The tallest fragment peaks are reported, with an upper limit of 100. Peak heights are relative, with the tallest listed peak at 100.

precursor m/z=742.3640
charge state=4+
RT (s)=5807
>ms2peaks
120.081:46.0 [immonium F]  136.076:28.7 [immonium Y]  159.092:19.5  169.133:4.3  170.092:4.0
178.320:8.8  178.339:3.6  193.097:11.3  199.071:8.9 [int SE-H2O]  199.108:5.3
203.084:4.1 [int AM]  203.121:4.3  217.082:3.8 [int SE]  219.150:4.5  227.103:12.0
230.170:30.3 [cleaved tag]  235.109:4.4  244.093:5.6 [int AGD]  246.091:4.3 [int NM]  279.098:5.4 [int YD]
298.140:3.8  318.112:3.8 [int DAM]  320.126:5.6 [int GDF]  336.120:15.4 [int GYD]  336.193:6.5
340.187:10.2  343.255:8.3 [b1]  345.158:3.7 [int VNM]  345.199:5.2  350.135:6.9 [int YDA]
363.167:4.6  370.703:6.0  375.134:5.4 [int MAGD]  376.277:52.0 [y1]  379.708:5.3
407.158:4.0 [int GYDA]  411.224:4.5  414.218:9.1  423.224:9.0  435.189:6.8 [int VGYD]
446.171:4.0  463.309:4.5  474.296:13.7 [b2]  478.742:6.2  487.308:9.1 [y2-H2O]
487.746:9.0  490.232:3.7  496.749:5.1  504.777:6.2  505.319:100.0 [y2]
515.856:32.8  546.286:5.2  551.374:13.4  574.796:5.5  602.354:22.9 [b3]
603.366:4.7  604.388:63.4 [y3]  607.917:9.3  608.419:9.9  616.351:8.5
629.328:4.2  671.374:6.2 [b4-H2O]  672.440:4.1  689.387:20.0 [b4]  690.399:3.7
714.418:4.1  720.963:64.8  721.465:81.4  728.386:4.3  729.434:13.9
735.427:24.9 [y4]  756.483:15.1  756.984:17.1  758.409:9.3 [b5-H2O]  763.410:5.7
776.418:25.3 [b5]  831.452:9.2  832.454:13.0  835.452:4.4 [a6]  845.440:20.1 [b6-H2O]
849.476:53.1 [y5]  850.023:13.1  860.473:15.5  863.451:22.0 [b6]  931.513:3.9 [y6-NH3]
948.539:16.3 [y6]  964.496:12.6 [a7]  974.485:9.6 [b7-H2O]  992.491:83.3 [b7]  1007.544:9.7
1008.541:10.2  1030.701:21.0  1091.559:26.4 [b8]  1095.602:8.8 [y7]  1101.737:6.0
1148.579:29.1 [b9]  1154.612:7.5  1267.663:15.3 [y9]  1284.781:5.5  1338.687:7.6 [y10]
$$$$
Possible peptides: {"(tmt)-IMQSSSEVGYDAMAGDFVNMVEK(tmt)": "99%"}
Modifications: a TMT 6/10/11-plex tag on the N-terminus and a TMT 6/10/11-plex tag on K23; Calculated monoisotopic mass: 2965.4277 Da; Error: -0.3 ppm; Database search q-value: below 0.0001; Protein: 60 kDa heat shock protein, mitochondrial (HSPD1, P10809); Location: 494-516; Species: Homo sapiens

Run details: The sample originates from Homo sapiens. Peptides were generated by digestion with trypsin. Spectra were acquired by HCD fragmentation; the instrument was Orbitrap Fusion Lumos.